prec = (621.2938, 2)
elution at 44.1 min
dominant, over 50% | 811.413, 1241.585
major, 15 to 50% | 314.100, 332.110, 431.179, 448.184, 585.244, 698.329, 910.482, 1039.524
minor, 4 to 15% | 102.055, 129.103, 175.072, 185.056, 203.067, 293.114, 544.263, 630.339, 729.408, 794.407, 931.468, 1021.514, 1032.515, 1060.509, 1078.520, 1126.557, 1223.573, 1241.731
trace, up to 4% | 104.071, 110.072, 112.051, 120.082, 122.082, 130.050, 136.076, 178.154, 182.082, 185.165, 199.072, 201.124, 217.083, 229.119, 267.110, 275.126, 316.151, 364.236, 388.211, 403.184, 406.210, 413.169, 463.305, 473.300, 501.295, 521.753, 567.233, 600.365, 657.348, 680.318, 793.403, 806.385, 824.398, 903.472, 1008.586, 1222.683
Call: DSEVILHHEY [0.99]
Mods: none; Elemental formula: C55H80N14O19; Theoretical neutral mass: 1240.5724 Da; Precursor mass error: +0.5 ppm; Matched intensity: 89%; Bond coverage: 9 of 9; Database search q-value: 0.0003; From protein: U5 small nuclear ribonucleoprotein 200 kDa helicase (SNRNP200, O75643); Residues: 1229-1238; Protein's organism: Homo sapiens; Neutral mass: 1240.573 Da; Order not shown by the fragments: none
Identified fragments:
* 182.08 = y1
* 448.18 = y3
* 585.24 = y4
* 698.33 = y5
* 811.41 = y6
* 406.21 = y6++
* 910.48 = y7
* 1039.52 = y8
* 1126.56 = y9
* 203.07 = b2
* 332.11 = b3
* 431.18 = b4
* 544.26 = b5
* 657.35 = b6
* 794.41 = b7
* 931.47 = b8
* 1060.51 = b9
* 293.11 = y2-H2O
* 567.23 = y4-H2O
* 680.32 = y5-H2O
* 793.40 = y6-H2O
* 1021.51 = y8-H2O
* 185.06 = b2-H2O
* 314.10 = b3-H2O
* 413.17 = b4-H2O
* 521.75 = b9-H2O++
* 175.07 = a2
* 403.18 = a4
* 903.47 = a8
* 1032.52 = a9
* 1241.59 = precursor
* 199.07 = int SE-H2O
* 201.12 = int EV-CO
* 217.08 = int SE
* 229.12 = int EV
* 267.11 = int HE
* 275.13 = int HH
* 316.15 = int SEV
* 364.24 = int ILH
* 388.21 = int LHH
* 463.31 = int VILH
* 501.30 = int ILHH
* 102.06 = E immonium
* 110.07 = H immonium
* 136.08 = Y immonium

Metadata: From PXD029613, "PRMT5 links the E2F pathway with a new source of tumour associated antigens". The sample is from Homo sapiens. Conditions of this sample: strain: HCT116; material: colon cancer cells. The spectra come from peptides that were not subjected to protease digestion. The data come from Orbitrap Fusion Lumos.